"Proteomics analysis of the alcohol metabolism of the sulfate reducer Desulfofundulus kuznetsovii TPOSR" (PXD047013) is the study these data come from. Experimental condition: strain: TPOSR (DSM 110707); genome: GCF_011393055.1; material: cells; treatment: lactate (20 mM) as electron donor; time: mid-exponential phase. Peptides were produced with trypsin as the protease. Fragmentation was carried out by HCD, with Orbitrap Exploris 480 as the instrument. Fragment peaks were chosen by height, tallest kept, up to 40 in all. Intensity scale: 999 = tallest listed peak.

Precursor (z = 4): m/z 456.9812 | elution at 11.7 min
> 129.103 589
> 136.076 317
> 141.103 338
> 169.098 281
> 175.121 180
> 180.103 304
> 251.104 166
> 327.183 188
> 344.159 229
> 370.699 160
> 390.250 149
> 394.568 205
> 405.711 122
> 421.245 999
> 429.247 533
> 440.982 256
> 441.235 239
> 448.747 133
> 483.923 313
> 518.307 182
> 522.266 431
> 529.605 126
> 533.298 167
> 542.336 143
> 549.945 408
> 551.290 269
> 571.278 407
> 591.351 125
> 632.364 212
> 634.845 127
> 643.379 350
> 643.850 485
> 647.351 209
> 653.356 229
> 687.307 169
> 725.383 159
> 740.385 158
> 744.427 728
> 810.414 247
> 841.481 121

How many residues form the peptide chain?
14 residues in total.

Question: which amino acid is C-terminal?
R (arginine).

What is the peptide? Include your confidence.
LM[+15.9949]DYGKYKYEQSKR [almost certain]

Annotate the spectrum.
136.08: immonium Y, 175.12: y1, 390.25: y3, 405.71: y6^2, 440.98: precursor-CH4SO^4, 441.24: precursor-CH4SO^4+i, 483.92: y11^3, 518.31: y4, 522.27: y12^3, 551.29: y8^2, 571.28: y13^3, 634.85: y10-H2O^2, 643.85: y10^2, 647.35: y5, 725.38: y11^2, 810.41: y6

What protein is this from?
Translation initiation factor IF-3 (infC, A0A6N7IRX8, Desulfofundulus thermobenzoicus), residues 59 to 72 (other genes whose proteins hold it: 1).

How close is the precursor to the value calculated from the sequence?
m/z (calc) = 456.9792; error = +4.4 ppm.

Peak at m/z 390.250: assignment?
The signal at m/z 390.250 is annotated y3: the last 3 residues (SKR), charge 1+.

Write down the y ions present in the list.
y1, y3, y4, y5, y6, y8, y10, y11, y12 and y13.